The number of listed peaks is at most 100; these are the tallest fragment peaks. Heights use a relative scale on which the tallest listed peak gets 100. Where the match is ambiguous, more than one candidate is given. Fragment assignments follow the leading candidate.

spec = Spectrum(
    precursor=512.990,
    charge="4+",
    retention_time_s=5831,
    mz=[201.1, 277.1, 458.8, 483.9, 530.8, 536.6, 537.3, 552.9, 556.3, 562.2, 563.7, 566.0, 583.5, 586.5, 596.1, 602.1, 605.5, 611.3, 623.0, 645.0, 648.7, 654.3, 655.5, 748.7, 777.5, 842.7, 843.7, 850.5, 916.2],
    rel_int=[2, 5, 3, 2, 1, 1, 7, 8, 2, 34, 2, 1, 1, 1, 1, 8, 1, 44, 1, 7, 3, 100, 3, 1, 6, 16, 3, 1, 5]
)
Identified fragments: b14^2 = 842.7; b14^3 = 562.2; b15^2 +F = 916.2; b15^3 = 611.3; b16^3 +E = 654.3; y2-18 = 201.1
Match: DHC[Carbamidomethyl]AKKLLPWMDGMFEA
Estimated probability: 0.90
Modifications: carbamidomethylation on C3 | Formula: C91H137N23O25S3 | Theoretical neutral mass: 2047.9318 Da | Backbone bonds with an ion: 3 of 16 | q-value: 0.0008 | Source protein: Fructose-bisphosphate aldolase (fba1, P36580) | Protein positions: 108-124 | Order not shown by the fragments: D1-M14

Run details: Sample origin: Schizosaccharomyces pombe OY26. The sample: strain: oy26; material: whole cell lysate; extract: in-gel digest with AspN. Digestion was done with Asp-N. These are CID spectra acquired on LTQ Orbitrap Elite. Fragment masses are of low resolution, good to about 0.5 m/z.